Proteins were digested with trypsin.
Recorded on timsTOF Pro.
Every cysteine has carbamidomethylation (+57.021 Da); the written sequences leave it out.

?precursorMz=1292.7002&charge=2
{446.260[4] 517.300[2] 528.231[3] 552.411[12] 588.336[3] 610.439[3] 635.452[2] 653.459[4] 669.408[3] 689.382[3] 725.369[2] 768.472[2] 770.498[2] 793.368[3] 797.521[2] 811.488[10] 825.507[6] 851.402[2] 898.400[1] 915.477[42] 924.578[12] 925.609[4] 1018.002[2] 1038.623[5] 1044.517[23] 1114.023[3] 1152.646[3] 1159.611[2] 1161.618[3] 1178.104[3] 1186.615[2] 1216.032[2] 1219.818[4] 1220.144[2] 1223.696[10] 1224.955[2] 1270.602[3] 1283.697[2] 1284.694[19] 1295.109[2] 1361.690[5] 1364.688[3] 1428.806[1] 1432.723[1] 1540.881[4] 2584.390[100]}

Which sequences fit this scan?
VIILLTDGVNNAGFIEPETAADIAK (99%)

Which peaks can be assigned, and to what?
446.260 -> y4 | 517.300 -> y5 | 552.411 -> b5 | 588.336 -> y6 | 635.452 -> b6-18 | 653.459 -> b6 | 689.382 -> y7 | 825.507 -> b8 | 915.477 -> y9 | 924.578 -> b9 | 1038.623 -> b10 | 1044.517 -> y10 | 1152.646 -> b11 | 1178.104 -> y23-17^2+ | 1186.615 -> y23^2+ | 1223.696 -> b12 | 1283.697 -> prec-18^2+ | 1361.690 -> y13 | 1432.723 -> y14 | 1540.881 -> b15 | 2584.390 -> prec

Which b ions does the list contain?
b5, b6, b8, b9, b10, b11, b12 and b15.